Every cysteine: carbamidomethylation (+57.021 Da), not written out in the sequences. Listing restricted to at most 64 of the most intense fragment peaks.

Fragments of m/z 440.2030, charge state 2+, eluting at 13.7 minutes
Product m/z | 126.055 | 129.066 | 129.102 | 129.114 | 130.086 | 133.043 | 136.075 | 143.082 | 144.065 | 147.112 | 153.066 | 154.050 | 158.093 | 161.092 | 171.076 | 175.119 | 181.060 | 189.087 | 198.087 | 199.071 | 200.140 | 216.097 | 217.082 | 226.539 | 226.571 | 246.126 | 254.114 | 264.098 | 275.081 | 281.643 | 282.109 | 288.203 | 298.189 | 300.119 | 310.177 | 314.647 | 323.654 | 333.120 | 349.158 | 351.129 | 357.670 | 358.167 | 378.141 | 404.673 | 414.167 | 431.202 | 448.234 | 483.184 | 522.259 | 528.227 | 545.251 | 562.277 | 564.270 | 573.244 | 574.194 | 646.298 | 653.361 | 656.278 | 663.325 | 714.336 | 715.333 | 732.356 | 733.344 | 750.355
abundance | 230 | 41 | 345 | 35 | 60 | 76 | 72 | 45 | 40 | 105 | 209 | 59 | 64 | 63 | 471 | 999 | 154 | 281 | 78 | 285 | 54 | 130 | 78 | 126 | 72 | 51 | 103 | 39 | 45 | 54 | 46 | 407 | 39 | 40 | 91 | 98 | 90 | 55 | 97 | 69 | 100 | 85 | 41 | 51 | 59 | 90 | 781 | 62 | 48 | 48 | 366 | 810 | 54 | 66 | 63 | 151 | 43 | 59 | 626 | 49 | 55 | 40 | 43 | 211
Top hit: ESTNCIR
Probability correct: 0.99
Modified residues: only the fixed ones | Precursor mass error: -0.2 ppm | Share of listed intensity explained: 61% | Bonds covered: 6 of 6 | Taxon: Fervidobacterium pennivorans | Order not shown by the fragments: none
Assigned peaks:
y1+ 175.119
y4+ 562.277
y3+ 448.234
y5+ 663.325
y2+ 288.203
y4-NH3+ 545.251
b2-H2O+ 199.071
a2+ 189.087
y6+ 750.355
y5-NH3+ 646.298
internal TN 216.097
y5-NH3++ 323.654
p-H2O++ 431.202
b2+ 217.082
internal TN-H2O 198.087
imm(C(cam)) 133.043
y1-NH3+ 158.093
b5-H2O+ 574.194
y4++ 281.643
internal NC 275.081
b3-H2O+ 300.119
imm(R) 129.114

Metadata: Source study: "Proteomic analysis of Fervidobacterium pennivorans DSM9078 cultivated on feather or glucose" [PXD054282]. The sample analysed here came from Fervidobacterium pennivorans DSM 9078. Recorded for this sample: strain: DSM 9078; genome: CP003260. For digestion, trypsin was used. Instrument: Orbitrap Exploris 480.